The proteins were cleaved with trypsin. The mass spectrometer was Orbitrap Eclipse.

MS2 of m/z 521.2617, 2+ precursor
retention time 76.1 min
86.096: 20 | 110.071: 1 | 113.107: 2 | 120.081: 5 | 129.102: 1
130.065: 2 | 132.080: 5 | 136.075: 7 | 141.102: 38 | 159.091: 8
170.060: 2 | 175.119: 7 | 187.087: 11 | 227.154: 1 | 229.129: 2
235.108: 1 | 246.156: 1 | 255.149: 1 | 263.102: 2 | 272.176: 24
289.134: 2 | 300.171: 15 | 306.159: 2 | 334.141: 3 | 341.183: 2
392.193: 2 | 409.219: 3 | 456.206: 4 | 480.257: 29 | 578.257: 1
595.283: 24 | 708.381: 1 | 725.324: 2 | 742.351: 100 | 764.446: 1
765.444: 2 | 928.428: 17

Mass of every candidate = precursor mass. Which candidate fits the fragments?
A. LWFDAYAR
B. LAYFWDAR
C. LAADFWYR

Best fit: A
Tally of matched b and y ions: 8 for A, 3 for B and 2 for C.

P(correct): 0.99
What each peak is:
175.119	y1
246.156	y2
409.219	y3
480.257	y4
595.283	y5
742.351	y6
928.428	y7
300.171	b2
229.129	y2-NH3
392.193	y3-NH3
578.257	y5-NH3
725.324	y6-NH3
456.206	y7-NH3^2
272.176	a2
235.108	internal AY
263.102	internal FD
334.141	internal FDA
86.096	imm(L/I)
120.081	imm(F)
136.075	imm(Y)
159.091	imm(W)